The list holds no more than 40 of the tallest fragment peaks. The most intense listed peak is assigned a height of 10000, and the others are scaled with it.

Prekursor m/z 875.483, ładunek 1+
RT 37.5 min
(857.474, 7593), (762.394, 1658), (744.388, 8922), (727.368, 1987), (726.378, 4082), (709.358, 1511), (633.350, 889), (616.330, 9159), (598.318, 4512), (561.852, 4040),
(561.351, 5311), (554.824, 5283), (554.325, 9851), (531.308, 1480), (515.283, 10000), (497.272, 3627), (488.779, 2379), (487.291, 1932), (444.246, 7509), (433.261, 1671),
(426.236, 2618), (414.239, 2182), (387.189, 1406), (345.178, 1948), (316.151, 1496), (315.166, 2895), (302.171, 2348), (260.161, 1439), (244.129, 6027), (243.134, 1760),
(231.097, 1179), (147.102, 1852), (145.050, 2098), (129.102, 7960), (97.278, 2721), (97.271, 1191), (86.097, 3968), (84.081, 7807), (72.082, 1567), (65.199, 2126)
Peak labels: 260.161 y2 +QL; 531.308 y5 +VAT; 244.129 b2 +KD; 345.178 b3 +T; 444.246 b4 +V; 515.283 b5 +A; 616.330 b6 +T; 744.388 b7 +Q; 414.239 y4-H2O; 426.236 b4-H2O; 497.272 b5-H2O; 598.318 b6-H2O; 726.378 b7-H2O; 727.368 b7-NH3; 487.291 a5; 857.474 precursor-H2O; 316.151 DTV internal; 387.189 DTVA internal; 72.082 imm(V); 84.081 imm(K-NH3); 86.097 imm(L/I)
Suggested sequence: KDTVATQL
Chance of being right: 0.99
Could also be: -
Modified residues: none
Calculated mass: 874.4760 Da
Matched intensity: 61%
From protein: Perilipin-3 (PLIN3, O60664)
Position in protein: 140-147
Organism: Homo sapiens
Precursor neutral mass: 874.476 Da

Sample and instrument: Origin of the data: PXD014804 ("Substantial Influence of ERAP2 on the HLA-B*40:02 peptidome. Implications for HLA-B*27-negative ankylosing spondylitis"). The analysed material came from Homo sapiens. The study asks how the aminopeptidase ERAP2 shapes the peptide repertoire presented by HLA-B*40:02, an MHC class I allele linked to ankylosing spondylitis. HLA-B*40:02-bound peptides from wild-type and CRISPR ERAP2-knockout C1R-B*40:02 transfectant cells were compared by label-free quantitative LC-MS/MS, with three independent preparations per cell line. Sample conditions: strain: HMy2.C1R transfected with HLA-B*40:02; material: B lymphoblastoid cells; extract: HLA class I-bound peptides (W6/32 immunoaffinity, acid elution). No protease step here; the peptides were measured undigested. Precursors were fragmented using HCD; instrument: Q Exactive.